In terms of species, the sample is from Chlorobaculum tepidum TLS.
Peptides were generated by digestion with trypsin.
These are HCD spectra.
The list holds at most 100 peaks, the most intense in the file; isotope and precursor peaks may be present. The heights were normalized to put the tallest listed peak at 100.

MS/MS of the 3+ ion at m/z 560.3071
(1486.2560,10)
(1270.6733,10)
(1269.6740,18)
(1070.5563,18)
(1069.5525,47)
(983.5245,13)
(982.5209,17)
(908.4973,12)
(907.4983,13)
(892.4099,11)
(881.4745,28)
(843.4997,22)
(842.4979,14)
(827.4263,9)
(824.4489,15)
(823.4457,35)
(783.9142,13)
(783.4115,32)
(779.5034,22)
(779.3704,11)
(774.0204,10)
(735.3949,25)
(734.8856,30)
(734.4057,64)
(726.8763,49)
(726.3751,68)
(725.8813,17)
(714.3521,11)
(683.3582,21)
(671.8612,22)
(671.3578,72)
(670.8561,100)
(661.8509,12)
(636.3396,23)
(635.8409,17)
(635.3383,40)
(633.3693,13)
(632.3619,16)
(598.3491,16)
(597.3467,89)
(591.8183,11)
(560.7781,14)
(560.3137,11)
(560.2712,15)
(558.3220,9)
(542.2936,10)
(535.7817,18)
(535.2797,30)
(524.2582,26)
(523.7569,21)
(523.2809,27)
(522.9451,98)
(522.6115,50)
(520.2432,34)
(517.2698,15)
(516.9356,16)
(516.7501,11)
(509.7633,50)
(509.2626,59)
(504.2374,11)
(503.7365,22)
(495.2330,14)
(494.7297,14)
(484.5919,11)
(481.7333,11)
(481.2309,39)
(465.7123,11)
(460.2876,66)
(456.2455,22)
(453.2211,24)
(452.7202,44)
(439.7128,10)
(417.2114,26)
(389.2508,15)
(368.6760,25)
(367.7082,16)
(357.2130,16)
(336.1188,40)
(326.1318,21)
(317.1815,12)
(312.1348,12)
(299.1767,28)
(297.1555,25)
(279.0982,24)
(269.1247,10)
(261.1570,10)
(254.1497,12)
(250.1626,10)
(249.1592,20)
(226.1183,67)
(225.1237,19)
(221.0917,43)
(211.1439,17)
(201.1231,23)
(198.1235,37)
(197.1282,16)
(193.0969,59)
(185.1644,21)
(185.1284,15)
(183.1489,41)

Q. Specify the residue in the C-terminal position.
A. R = arginine.

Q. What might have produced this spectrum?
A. IPQASLSTFHHALTR, confident

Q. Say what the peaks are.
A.
m/z 183.1489: a(2)
m/z 211.1439: b(2)
m/z 297.1555: int. PQA
m/z 299.1767: y(5) 2+
m/z 367.7082: y(6) 2+
m/z 389.2508: y(3)
m/z 460.2876: y(4)
m/z 522.6115: y(14) 3+
m/z 535.2797: y(9) 2+
m/z 535.7817: y(9) 2+ isotope
m/z 591.8183: y(10) 2+
m/z 597.3467: y(5)
m/z 598.3491: y(5) isotope
m/z 635.3383: y(11) 2+
m/z 635.8409: y(11) 2+ isotope
m/z 636.3396: y(11) 2+ 2nd isotope
m/z 661.8509: y(12)-H2O 2+
m/z 670.8561: y(12) 2+
m/z 671.3578: y(12) 2+ isotope
m/z 671.8612: y(12) 2+ 2nd isotope
m/z 725.8813: y(13)-H2O 2+
m/z 726.3751: y(13)-NH3 2+
m/z 726.8763: y(13)-NH3 2+ isotope
m/z 734.4057: y(6)
m/z 734.8856: y(13) 2+
m/z 783.4115: y(14) 2+
m/z 783.9142: y(14) 2+ isotope
m/z 881.4745: y(7)
m/z 982.5209: y(8)
m/z 983.5245: y(8) isotope
m/z 1069.5525: y(9)
m/z 1070.5563: y(9) isotope
m/z 1269.6740: y(11)
m/z 1270.6733: y(11) isotope